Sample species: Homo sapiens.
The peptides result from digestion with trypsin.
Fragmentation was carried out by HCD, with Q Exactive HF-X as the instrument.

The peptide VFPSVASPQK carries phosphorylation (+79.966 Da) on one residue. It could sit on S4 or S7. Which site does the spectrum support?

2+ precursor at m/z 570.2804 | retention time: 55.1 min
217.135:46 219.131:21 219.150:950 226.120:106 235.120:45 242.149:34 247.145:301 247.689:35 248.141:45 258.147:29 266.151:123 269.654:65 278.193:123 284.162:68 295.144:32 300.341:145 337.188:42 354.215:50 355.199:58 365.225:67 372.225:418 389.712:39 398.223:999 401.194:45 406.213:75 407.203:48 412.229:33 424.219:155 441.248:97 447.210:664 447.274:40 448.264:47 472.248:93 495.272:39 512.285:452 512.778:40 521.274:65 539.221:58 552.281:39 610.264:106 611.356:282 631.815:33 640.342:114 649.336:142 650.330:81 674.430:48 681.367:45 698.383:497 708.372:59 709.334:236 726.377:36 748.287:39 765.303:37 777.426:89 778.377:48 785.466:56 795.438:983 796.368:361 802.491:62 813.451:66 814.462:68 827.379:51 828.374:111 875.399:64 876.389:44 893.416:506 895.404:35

The modification is assigned to S7: VFPSVAS[+79.9663]PQK. Checked against y4+ at 539.221 and y6+ at 709.334: S7 fits, no fit for S4.

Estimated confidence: confident, 99%
Assigned peaks:
y3+ 372.225
y4+ 539.221
y5+ 610.264
y6+ 709.334
y7+ 796.368
y8+ 893.416
y8++ 447.210
b2+ 247.145
y2-NH3+ 258.147
y3-H2O+ 354.215
y3-NH3+ 355.199
y4-H3PO4+ 441.248
y6-H3PO4+ 611.356
y7-H3PO4+ 698.383
y8-H3PO4+ 795.438
y8-H2O+ 875.399
y8-NH3+ 876.389
y8-H3PO4++ 398.223
b5-H2O+ 512.285
a2+ 219.150
PQ internal 226.120
PSV-H2O internal 266.151
PSV internal 284.162